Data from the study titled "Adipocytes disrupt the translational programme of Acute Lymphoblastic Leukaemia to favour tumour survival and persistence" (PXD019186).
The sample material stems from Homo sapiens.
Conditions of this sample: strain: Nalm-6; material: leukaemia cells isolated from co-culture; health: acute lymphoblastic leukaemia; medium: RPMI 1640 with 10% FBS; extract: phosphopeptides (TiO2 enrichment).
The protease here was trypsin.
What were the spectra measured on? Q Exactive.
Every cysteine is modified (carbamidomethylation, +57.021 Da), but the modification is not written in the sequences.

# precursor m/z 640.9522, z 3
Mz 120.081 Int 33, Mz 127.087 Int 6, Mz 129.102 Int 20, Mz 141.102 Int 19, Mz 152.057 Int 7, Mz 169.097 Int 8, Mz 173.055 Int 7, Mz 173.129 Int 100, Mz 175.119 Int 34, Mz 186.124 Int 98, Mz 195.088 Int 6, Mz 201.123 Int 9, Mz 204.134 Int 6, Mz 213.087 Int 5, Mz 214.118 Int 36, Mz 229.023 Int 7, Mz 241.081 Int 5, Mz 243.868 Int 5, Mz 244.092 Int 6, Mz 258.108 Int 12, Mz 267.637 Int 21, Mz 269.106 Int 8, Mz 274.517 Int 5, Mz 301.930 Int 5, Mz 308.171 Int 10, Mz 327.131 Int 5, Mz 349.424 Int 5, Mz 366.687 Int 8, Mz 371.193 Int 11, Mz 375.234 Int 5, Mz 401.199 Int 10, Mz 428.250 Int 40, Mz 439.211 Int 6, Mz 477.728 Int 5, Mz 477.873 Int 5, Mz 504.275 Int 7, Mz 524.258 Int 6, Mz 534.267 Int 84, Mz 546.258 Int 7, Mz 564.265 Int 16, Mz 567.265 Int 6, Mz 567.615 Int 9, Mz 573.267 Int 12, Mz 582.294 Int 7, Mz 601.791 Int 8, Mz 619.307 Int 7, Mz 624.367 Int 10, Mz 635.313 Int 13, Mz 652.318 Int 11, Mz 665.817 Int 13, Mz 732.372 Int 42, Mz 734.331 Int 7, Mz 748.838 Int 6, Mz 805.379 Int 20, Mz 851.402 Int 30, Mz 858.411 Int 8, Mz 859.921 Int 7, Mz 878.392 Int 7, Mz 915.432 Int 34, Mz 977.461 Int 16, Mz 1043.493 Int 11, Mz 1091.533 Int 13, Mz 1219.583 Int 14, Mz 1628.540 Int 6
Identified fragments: y1 +R (175.12) | y4 +PFD (534.27) | y4++ (267.64) | y5 +T (635.31) | y6 +P (732.37) | y6++ (366.69) | b2 +NV (214.12) | b6 (652.32) | y7-H3PO4++ (401.20) | y8-H3PO4 (858.41) | y9-H3PO4 (915.43) | y10-H3PO4 (1043.49) | y14-H3PO4++ (748.84) | y15-H3PO4++ (805.38) | b11-H3PO4++ (546.26) | a2 (186.12) | internal-GH (195.09) | internal-HM (269.11) | internal-LGH (308.17) | internal-LGHM (439.21) | immonium F (120.08)
Leading candidate: NVLGHMQQGGS[+79.9663]PTPFDR
Assignment confidence: 99%
Precursor mass error: -0.1 ppm
Matched intensity: 50%
Bond coverage: 6 of 16
Protein match: ATP-dependent 6-phosphofructokinase, muscle type (PFKM, P08237)